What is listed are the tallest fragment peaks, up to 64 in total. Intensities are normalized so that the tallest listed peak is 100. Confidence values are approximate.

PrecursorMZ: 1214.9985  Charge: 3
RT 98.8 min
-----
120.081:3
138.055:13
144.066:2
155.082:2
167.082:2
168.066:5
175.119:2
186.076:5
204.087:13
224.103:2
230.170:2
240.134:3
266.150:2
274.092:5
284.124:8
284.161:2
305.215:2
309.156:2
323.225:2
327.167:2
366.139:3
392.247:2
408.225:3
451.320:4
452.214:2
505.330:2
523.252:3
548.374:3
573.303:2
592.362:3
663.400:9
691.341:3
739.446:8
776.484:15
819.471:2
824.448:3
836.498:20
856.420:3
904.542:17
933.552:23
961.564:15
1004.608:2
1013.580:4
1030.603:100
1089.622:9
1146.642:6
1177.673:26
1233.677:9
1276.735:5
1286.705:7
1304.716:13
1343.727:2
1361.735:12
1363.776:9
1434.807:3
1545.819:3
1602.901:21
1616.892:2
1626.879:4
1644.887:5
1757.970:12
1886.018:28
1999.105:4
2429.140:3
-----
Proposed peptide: (tmtpro)-SLSALQGAGGSAGPSVLPGEPAASVFPPPPGPLLSR
Reliability: 99%
Runners-up: nothing close
Formula: C158[13C]7H265N41[15N]2O49; Calculated mass: 3641.9742 Da; Precursor mass error: -0.1 ppm; Bonds covered: 25 of 35; Protein match: Neuronal pentraxin receptor (Nptxr, O35764); Position in protein: 57-92; Measured neutral mass: 3641.974 Da
Interpreted peaks: 120.08 (imm(F)) | 155.08 (int. GP) | 175.12 (y1) | 240.13 (int. PAA) | 266.15 (int. PSV-H2O) | 284.12 (int. PGE) | 284.16 (int. PSV) | 305.22 (tag ion) | 327.17 (int. PAAS) | 392.25 (b1) | 452.21 (int. PGEPA) | 505.33 (b2) | 523.25 (int. PGEPAA) | 573.30 (int. PAASVF) | 592.36 (b3) | 663.40 (b4) | 739.45 (y7) | 776.48 (b5) | 819.47 (y8-NH3) | 836.50 (y8) | 904.54 (b6) | 933.55 (y9) | 961.56 (b7) | 1013.58 (y10-NH3) | 1030.60 (y10) | 1089.62 (b9) | 1146.64 (b10) | 1177.67 (y11) | 1233.68 (b11) | 1276.74 (y12) | 1286.71 (b12-H2O) | 1304.72 (b12) | 1343.73 (b13-H2O) | 1361.74 (b13) | 1363.78 (y13) | 1434.81 (y14) | 1545.82 (b15) | 1602.90 (y16) | 1616.89 (a16) | 1626.88 (b16-H2O) | 1644.89 (b16) | 1757.97 (b17) | 1886.02 (y19) | 1999.11 (y20)

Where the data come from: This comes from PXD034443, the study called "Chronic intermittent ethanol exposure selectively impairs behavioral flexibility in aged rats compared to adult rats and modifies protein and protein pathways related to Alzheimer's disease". Biological source: Rattus norvegicus. Recorded for this sample: material: hippocampus; time: young adult (8 weeks old at start); tmt mix: ethanol gavage and water gavage rats; fraction: 11. Cleaved with trypsin. Recorded on Q Exactive HF.